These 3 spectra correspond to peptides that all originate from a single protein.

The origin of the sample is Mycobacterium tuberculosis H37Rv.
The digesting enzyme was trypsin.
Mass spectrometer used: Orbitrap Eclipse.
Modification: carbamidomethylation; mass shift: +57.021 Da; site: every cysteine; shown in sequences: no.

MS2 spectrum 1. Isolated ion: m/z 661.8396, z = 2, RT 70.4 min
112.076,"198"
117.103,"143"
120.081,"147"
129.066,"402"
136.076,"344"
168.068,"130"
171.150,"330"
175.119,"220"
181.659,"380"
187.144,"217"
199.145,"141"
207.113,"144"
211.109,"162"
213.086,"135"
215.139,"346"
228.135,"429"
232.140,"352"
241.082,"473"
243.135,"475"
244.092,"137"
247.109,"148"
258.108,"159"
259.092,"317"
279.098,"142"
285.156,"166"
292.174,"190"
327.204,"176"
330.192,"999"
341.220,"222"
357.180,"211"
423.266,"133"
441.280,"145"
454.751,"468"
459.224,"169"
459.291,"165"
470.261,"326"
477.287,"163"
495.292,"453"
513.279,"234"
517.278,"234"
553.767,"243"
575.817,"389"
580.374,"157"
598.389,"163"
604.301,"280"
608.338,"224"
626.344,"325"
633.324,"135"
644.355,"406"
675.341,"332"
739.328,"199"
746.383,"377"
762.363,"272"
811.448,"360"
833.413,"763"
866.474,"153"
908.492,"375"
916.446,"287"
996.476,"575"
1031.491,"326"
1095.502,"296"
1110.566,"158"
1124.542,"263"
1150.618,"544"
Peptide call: VVQYSAASGLDGR (99%)
What each peak is:
112.076,"198" n/a
117.103,"143" n/a
120.081,"147" n/a
129.066,"402" n/a
136.076,"344" imm(Y)
168.068,"130" n/a
171.150,"330" a(2)
175.119,"220" y(1)
181.659,"380" n/a
187.144,"217" n/a
199.145,"141" b(2)
207.113,"144" n/a
211.109,"162" n/a
213.086,"135" n/a
215.139,"346" n/a
228.135,"429" n/a
232.140,"352" y(2)
241.082,"473" n/a
243.135,"475" n/a
244.092,"137" n/a
247.109,"148" n/a
258.108,"159" n/a
259.092,"317" n/a
279.098,"142" n/a
285.156,"166" n/a
292.174,"190" n/a
327.204,"176" b(3)
330.192,"999" n/a
341.220,"222" n/a
357.180,"211" n/a
423.266,"133" n/a
441.280,"145" n/a
454.751,"468" n/a
459.224,"169" n/a
459.291,"165" n/a
470.261,"326" n/a
477.287,"163" n/a
495.292,"453" n/a
513.279,"234" n/a
517.278,"234" y(5)
553.767,"243" y(11)-H2O²⁺
575.817,"389" n/a
580.374,"157" n/a
598.389,"163" n/a
604.301,"280" y(6)
608.338,"224" n/a
626.344,"325" n/a
633.324,"135" n/a
644.355,"406" n/a
675.341,"332" y(7)
739.328,"199" n/a
746.383,"377" y(8)
762.363,"272" n/a
811.448,"360" n/a
833.413,"763" y(9)
866.474,"153" n/a
908.492,"375" n/a
916.446,"287" n/a
996.476,"575" y(10)
1031.491,"326" n/a
1095.502,"296" n/a
1110.566,"158" n/a
1124.542,"263" y(11)
1150.618,"544" n/a

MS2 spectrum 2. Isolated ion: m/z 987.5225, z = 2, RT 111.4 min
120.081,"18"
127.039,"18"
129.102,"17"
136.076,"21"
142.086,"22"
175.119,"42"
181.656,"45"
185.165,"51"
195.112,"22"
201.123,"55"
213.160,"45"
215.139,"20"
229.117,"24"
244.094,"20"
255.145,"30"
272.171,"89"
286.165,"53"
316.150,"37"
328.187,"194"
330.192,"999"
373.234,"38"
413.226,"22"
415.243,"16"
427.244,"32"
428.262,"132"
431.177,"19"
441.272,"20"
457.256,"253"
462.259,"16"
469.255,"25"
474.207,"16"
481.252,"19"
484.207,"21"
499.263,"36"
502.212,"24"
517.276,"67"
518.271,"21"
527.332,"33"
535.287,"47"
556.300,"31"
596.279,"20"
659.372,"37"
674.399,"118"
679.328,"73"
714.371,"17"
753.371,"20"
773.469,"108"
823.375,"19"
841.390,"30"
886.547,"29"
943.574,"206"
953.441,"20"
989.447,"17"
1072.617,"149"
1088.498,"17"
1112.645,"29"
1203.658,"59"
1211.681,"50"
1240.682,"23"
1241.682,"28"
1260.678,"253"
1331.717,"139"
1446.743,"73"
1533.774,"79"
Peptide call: LVDLSDAGMEGIVFVGVPR (99%)
What each peak is:
120.081,"18" imm(F)
127.039,"18" n/a
129.102,"17" n/a
136.076,"21" n/a
142.086,"22" n/a
175.119,"42" y(1)
181.656,"45" n/a
185.165,"51" a(2)
195.112,"22" n/a
201.123,"55" LS internal
213.160,"45" b(2)
215.139,"20" n/a
229.117,"24" DL internal
244.094,"20" DAG internal
255.145,"30" y(2)-NH3
272.171,"89" y(2)
286.165,"53" n/a
316.150,"37" DLS internal
328.187,"194" b(3)
330.192,"999" n/a
373.234,"38" n/a
413.226,"22" n/a
415.243,"16" n/a
427.244,"32" n/a
428.262,"132" y(4)
431.177,"19" DLSD internal
441.272,"20" b(4)
457.256,"253" n/a
462.259,"16" n/a
469.255,"25" n/a
474.207,"16" n/a
481.252,"19" n/a
484.207,"21" n/a
499.263,"36" n/a
502.212,"24" n/a
517.276,"67" n/a
518.271,"21" n/a
527.332,"33" y(5)
535.287,"47" n/a
556.300,"31" n/a
596.279,"20" n/a
659.372,"37" n/a
674.399,"118" y(6)
679.328,"73" n/a
714.371,"17" b(7)
753.371,"20" n/a
773.469,"108" y(7)
823.375,"19" n/a
841.390,"30" n/a
886.547,"29" y(8)
943.574,"206" y(9)
953.441,"20" n/a
989.447,"17" n/a
1072.617,"149" y(10)
1088.498,"17" b(11)
1112.645,"29" n/a
1203.658,"59" y(11)
1211.681,"50" n/a
1240.682,"23" n/a
1241.682,"28" n/a
1260.678,"253" y(12)
1331.717,"139" y(13)
1446.743,"73" y(14)
1533.774,"79" y(15)

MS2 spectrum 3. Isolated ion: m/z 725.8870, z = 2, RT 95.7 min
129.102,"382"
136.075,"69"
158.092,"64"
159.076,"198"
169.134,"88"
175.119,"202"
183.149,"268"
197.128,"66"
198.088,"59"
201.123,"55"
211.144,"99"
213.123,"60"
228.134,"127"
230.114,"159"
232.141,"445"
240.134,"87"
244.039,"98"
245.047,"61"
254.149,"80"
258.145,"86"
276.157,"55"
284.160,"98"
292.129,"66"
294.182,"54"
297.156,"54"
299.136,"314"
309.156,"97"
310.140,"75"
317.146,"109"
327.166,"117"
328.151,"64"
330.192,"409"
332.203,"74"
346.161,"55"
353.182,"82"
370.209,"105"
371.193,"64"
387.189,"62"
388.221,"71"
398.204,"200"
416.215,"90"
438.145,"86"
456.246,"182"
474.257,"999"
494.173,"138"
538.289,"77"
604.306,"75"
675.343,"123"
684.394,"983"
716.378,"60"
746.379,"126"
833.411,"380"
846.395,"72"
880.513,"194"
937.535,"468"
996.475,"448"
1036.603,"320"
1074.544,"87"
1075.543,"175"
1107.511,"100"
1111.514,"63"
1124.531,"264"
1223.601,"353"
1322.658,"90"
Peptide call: KVVQYSAASGLDGR (99%)
What each peak is:
129.102,"382" n/a
136.075,"69" imm(Y)
158.092,"64" y(1)-NH3
159.076,"198" n/a
169.134,"88" n/a
175.119,"202" y(1)
183.149,"268" n/a
197.128,"66" n/a
198.088,"59" n/a
201.123,"55" n/a
211.144,"99" b(2)-NH3
213.123,"60" n/a
228.134,"127" n/a
230.114,"159" SAA internal
232.141,"445" y(2)
240.134,"87" SGL-H2O internal
244.039,"98" n/a
245.047,"61" n/a
254.149,"80" n/a
258.145,"86" SGL internal
276.157,"55" n/a
284.160,"98" n/a
292.129,"66" n/a
294.182,"54" n/a
297.156,"54" n/a
299.136,"314" n/a
309.156,"97" n/a
310.140,"75" n/a
317.146,"109" SAAS internal
327.166,"117" n/a
328.151,"64" n/a
330.192,"409" n/a
332.203,"74" n/a
346.161,"55" n/a
353.182,"82" n/a
370.209,"105" n/a
371.193,"64" n/a
387.189,"62" n/a
388.221,"71" n/a
398.204,"200" n/a
416.215,"90" n/a
438.145,"86" n/a
456.246,"182" n/a
474.257,"999" n/a
494.173,"138" n/a
538.289,"77" n/a
604.306,"75" y(6)
675.343,"123" y(7)
684.394,"983" n/a
716.378,"60" n/a
746.379,"126" y(8)
833.411,"380" y(9)
846.395,"72" n/a
880.513,"194" n/a
937.535,"468" n/a
996.475,"448" y(10)
1036.603,"320" n/a
1074.544,"87" n/a
1075.543,"175" n/a
1107.511,"100" y(11)-NH3
1111.514,"63" n/a
1124.531,"264" y(11)
1223.601,"353" y(12)
1322.658,"90" y(13)

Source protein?
Conserved protein (Rv2172c, O53506).

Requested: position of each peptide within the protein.
KVVQYSAASGLDGR (28-41), VVQYSAASGLDGR (29-41), LVDLSDAGMEGIVFVGVPR (101-119).

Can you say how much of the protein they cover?
Of the 301 residues in the protein, the peptides cover 33, or 11%.